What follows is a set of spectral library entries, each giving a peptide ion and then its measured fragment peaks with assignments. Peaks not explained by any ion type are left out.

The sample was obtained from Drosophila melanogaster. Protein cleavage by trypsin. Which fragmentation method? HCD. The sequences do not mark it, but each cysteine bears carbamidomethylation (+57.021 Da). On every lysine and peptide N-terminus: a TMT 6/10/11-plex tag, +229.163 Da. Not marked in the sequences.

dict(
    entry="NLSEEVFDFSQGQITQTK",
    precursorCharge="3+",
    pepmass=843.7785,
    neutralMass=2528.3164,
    peaks=[
    (120.0810, 100, "imm(F)"),
    (186.0876, 17, "int QG"),
    (201.1239, 5, "int LS"),
    (216.0982, 13, "int SQ"),
    (230.1705, 48, "intact tag"),
    (235.1083, 12, "int FS"),
    (263.1031, 13, "int FD"),
    (344.2132, 13, "b(1)"),
    (376.2766, 29, "y(1)"),
    (457.2984, 10, "b(2)"),
    (477.3247, 33, "y(2)"),
    (544.3303, 10, "b(3)"),
    (588.3568, 5, "y(3)-17"),
    (605.3829, 18, "y(3)"),
    (645.3782, 6, "a(4)"),
    (673.3726, 19, "b(4)"),
    (706.4312, 43, "y(4)"),
    (774.4220, 7, "a(5)"),
    (802.4164, 65, "b(5)"),
    (819.5174, 12, "y(5)"),
    (901.4850, 32, "b(6)"),
    (1004.5964, 8, "y(7)"),
    (1048.5531, 6, "b(7)"),
    (1163.5809, 22, "b(8)"),
    (1164.5833, 30, "b(8) isotope")
]
)
Confidence: very strong, 99%

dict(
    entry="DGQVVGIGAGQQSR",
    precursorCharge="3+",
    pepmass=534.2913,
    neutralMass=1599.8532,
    peaks=[
    (101.0715, 8, "imm(Q)"),
    (143.1180, 16, "int GI-28"),
    (158.0925, 10, "y(1)-17"),
    (171.1128, 6, "int GI"),
    (175.1191, 19, "y(1)"),
    (186.0874, 12, "int GQ"),
    (228.1344, 6, "int QV"),
    (230.1704, 16, "intact tag"),
    (245.1245, 5, "y(2)-17"),
    (257.1244, 5, "int QQ"),
    (262.1511, 7, "y(2)"),
    (314.1457, 7, "int GQQ"),
    (345.1969, 13, "b(1)"),
    (373.1830, 4, "y(3)-17"),
    (390.2096, 6, "y(3)"),
    (402.2183, 17, "b(2)"),
    (502.2823, 35, "a(3)"),
    (530.2774, 100, "b(3)"),
    (575.2892, 14, "y(5)"),
    (601.3508, 23, "a(4)"),
    (629.3458, 41, "b(4)"),
    (646.3273, 7, "y(6)"),
    (700.4193, 4, "a(5)"),
    (703.3484, 26, "y(7)"),
    (728.4146, 8, "b(5)"),
    (785.4357, 15, "b(6)"),
    (873.4537, 12, "y(9)")
]
)
Confidence: very strong, 99%